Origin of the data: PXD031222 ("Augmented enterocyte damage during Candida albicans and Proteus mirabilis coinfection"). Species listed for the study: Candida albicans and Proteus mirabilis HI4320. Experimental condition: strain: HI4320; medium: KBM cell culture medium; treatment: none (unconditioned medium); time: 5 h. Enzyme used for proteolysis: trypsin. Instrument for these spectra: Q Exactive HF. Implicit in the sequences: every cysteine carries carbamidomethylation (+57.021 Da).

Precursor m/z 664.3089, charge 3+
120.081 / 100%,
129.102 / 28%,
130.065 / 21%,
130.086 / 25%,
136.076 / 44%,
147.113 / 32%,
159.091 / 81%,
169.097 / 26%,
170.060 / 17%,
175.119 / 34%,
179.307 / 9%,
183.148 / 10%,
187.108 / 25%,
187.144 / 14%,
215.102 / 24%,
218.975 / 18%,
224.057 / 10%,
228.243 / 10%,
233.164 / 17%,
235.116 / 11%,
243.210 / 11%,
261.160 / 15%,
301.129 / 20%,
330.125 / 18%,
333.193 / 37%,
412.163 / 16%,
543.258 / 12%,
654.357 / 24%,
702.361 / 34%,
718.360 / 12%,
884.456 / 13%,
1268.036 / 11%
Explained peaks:
| m/z | ion |
|---|---|
| 120.081 | imm F |
| 129.102 | y1-H2O+ |
| 130.086 | y1-NH3+ |
| 136.076 | imm Y |
| 147.113 | y1+ |
| 159.091 | imm W |
| 187.108 | a2+ |
| 215.102 | b2+ |
| 330.125 | b3+ |
| 333.193 | y2+ |
| 884.456 | y7+ |
Putative IDs:
* VDDFYQAMHHVDSIWK	90%
Modifications: none | Formula: C91H127N23O26S | Precursor error: +0.3 ppm | Matched intensity: 55% | Taxon: Proteus mirabilis | Observed mass: 1989.905 Da | Order taken from the database: V1-D2, F4-H9, H10-I14